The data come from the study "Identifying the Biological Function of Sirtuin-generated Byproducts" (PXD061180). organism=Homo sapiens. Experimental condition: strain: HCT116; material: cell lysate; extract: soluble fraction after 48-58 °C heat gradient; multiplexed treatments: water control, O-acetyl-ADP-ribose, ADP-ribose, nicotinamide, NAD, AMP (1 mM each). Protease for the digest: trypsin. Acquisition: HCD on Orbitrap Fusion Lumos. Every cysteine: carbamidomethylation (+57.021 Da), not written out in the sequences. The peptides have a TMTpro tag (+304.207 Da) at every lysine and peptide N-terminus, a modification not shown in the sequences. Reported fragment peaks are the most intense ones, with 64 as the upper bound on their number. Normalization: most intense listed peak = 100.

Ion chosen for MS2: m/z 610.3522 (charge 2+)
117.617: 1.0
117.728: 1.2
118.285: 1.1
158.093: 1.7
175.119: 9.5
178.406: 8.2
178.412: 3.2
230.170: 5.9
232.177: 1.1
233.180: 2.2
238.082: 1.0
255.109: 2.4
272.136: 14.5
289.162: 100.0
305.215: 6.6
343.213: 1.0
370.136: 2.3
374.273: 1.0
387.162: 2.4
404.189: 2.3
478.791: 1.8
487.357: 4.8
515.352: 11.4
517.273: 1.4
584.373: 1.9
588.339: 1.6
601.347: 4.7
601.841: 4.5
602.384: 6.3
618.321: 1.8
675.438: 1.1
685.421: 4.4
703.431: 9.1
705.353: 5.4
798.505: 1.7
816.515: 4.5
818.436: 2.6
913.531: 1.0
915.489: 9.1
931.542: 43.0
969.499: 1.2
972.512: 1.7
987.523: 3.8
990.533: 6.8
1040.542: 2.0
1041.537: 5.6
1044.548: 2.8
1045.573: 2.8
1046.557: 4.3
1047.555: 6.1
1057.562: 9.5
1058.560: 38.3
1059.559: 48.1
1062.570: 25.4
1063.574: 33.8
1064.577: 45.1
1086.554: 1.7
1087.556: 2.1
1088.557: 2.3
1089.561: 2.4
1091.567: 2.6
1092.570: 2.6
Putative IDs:
1. PISTLDNR | 0.99
PTMs: only the fixed ones
Monoisotopic mass: 1218.6893 Da
Error: +0.5 ppm
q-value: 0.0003
Protein: DnaJ homolog subfamily A member 1 (DNAJA1, P31689)
Protein positions: 276-283
Organism: Homo sapiens
Neutral mass: 1218.690 Da
Fragment annotation: 158.093: y1-17, 175.119: y1, 272.136: y2-17, 289.162: y2, 305.215: whole tag, 374.273: a1, 387.162: y3-17, 404.189: y3, 487.357: a2, 515.352: b2, 517.273: y4, 584.373: b3-18, 601.347: parent-18^2, 601.841: parent-17^2, 602.384: b3, 618.321: y5, 675.438: a4, 685.421: b4-18, 703.431: b4, 705.353: y6, 798.505: b5-18, 816.515: b5, 818.436: y7, 913.531: b6-18, 931.542: b6